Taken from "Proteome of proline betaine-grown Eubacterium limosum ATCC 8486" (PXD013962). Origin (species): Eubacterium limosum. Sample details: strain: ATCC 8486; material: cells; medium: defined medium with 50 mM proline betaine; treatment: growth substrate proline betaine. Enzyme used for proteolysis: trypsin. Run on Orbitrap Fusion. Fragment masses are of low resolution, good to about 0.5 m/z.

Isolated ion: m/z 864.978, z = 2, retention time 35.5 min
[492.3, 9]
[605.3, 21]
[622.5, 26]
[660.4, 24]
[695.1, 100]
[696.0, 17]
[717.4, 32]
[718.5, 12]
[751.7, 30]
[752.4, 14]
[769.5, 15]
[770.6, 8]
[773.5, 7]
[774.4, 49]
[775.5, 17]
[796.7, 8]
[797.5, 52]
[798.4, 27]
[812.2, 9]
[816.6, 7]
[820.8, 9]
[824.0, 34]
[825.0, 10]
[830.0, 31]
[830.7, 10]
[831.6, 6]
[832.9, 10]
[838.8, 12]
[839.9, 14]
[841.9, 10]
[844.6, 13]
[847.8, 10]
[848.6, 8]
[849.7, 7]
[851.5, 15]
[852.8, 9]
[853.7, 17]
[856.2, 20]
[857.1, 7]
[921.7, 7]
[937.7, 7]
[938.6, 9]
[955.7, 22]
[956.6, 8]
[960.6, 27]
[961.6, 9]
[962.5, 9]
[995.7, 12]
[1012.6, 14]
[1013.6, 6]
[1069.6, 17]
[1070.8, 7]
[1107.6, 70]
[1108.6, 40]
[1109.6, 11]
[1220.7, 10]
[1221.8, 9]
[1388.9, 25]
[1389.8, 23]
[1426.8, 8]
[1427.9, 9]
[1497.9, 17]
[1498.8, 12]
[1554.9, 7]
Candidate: LNLPAIFVSGGPM[Oxidation]LAGR
Assignment confidence: confident
Also possible: none in contention
Modifications: oxidation on M13
Formula: C78H129N21O21S
Monoisotopic mass: 1727.9393 Da
Bonds covered: 11 of 16
Taxon: Eubacterium limosum
Ions assigned: {"y14(2+)": 695.1, "y11": 1107.6, "y8": 774.4, "y11 isotope": 1108.6, "y7": 717.4, "y15(2+)": 751.7, "y10": 960.6, "b6": 622.5, "y14": 1388.9, "y6": 660.4, "y14 isotope": 1389.8, "b9": 955.7, "parent-18(2+)": 856.2, "y8 isotope": 775.5, "b11": 1069.6, "b15": 1497.9, "b7": 769.5, "b8-17": 851.5, "b10": 1012.6, "b15 isotope": 1498.8, "y7 isotope": 718.5, "y12": 1220.7, "b9-17": 938.6, "b5-17": 492.3, "y10 isotope": 961.6, "y12 isotope": 1221.8, "b9 isotope": 956.6, "b7 isotope": 770.6, "b14": 1426.8, "b9-18": 937.7, "b16": 1554.9, "b11 isotope": 1070.8, "b10 isotope": 1013.6}